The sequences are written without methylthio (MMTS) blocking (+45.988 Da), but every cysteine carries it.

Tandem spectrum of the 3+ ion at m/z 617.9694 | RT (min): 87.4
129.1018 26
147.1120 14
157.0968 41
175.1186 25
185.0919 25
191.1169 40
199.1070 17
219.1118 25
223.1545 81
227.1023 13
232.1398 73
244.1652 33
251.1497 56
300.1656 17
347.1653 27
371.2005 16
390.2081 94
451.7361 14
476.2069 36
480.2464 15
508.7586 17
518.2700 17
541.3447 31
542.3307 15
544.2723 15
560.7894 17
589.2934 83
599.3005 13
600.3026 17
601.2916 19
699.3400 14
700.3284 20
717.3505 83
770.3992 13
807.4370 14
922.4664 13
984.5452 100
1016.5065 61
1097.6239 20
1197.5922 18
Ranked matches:
1) SPENNIFQDHQLNAPK: 0.90
Mods: none
Monoisotopic mass: 1850.8911 Da
Mass error: -2.6 ppm
Explained intensity: 17%
Bond coverage: 7 of 15
Species: Saccharomyces cerevisiae
Annotation:
147.1120 y1 +K
244.1652 y2 +P
542.3307 y5 +LNA
807.4370 y7 +HQ
922.4664 y8 +D
1197.5922 y10 +FQ
599.3005 y10(2+)
185.0919 b2 +SP
129.1018 y1-H2O
157.0968 a2

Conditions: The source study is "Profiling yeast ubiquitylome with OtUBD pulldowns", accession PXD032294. Species: Saccharomyces cerevisiae. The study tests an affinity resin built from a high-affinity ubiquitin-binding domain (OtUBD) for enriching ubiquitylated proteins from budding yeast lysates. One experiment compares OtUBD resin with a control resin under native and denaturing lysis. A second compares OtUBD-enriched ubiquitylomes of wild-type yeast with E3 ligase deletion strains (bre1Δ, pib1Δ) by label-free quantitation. Sample conditions: material: whole cell lysate, affinity pulldown eluate; medium: YPD; time: mid-exponential phase. Digestion was done with trypsin. Data acquired on Q Exactive.